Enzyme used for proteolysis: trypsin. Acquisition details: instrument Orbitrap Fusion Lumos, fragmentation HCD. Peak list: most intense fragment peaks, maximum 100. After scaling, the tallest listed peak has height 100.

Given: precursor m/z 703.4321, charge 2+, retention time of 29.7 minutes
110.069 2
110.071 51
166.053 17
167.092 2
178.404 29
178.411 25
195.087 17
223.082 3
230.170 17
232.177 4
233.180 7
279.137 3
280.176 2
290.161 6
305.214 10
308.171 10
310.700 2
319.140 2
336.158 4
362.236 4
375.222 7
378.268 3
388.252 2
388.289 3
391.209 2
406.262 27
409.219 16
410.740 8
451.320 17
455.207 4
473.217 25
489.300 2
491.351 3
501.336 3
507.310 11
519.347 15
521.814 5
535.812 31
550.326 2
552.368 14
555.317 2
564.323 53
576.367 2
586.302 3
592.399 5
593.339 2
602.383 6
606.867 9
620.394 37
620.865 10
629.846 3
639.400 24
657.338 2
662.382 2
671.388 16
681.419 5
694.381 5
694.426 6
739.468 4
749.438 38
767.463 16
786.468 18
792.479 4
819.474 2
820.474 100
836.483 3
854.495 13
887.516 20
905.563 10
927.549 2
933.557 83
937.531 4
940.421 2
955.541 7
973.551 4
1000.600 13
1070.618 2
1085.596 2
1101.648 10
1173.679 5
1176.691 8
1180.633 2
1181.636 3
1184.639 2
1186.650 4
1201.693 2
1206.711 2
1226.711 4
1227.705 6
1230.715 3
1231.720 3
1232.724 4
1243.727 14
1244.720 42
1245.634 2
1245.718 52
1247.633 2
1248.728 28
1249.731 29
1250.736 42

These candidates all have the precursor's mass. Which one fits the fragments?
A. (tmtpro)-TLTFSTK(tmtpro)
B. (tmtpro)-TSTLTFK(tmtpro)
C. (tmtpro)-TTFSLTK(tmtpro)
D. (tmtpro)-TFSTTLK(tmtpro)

A fits best. Tally of matched b and y ions: 12 for A, 4 for B, 7 for C and 4 for D.

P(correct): 99%
Marked peaks: 620.394 b(3), 406.262 b(1), 639.400 y(3), 887.516 y(5), 786.468 y(4), 451.320 y(1), 767.463 b(4), 519.347 b(2), 552.368 y(2), 854.495 b(5), 1000.600 y(6), 305.214 intact tag, 955.541 b(6), 602.383 b(3)-H2O, 694.426 precursor-H2O²⁺, 592.399 a(3), 336.158 int. TFS, 739.468 a(4), 937.531 b(6)-H2O, 501.336 b(2)-H2O, 491.351 a(2), 378.268 a(1), 836.483 b(5)-H2O, 927.549 a(6)